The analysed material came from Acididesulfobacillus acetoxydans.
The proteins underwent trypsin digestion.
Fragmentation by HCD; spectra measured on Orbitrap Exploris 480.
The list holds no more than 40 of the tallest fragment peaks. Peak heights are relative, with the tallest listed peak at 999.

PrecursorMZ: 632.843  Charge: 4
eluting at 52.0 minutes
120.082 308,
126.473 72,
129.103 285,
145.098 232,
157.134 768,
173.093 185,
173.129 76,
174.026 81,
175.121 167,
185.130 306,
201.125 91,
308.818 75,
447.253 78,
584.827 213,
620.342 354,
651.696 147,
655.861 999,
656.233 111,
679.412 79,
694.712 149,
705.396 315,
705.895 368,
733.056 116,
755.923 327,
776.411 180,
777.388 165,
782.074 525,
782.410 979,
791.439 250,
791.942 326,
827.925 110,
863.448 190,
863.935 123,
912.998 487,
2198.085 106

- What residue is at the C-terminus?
  Arginine [R].

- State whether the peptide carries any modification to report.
  No modifications to list.

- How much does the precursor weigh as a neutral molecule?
  The value is 2527.343 Da, the product of (m/z − 1.00728) and 4.

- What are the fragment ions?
  y_1 175.121, y_7^2+ 447.253, y_9^2+ 584.827, y_10^2+ 620.342, y_11^2+ 655.861, y_12^2+ 705.396, y_13^2+ 755.923, y_14^2+ 791.439, y_16^2+ 912.998, y_17^3+ 651.696, y_18^3+ 694.712, y_19^3+ 733.056, y_20^3+ 782.074, b_2 185.130, a_2 157.134, int. AT-CO 145.098, int. AT 173.093, int. TV-CO 173.129, int. TV 201.125, immonium F 120.082, y_12^2+ M+1 705.895, y_20^3+ M+1 782.410, y_14^2+ M+1 791.942

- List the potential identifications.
  ALFDEKGWATVAAFQTRNPLHR
Match probability: 90%

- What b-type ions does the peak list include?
  b2.

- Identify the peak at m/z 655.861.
  m/z 655.861 is assigned as y_11^2+, that is, the last 11 residues (AAFQTRNPLHR), charge 2+.

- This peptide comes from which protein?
  Sulfate adenylyltransferase (sat, A0A8S0WL52), residues 184 to 205.

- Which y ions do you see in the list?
  y1, y7, y9, y10, y11, y12, y13, y14, y16, y17, y18, y19 and y20.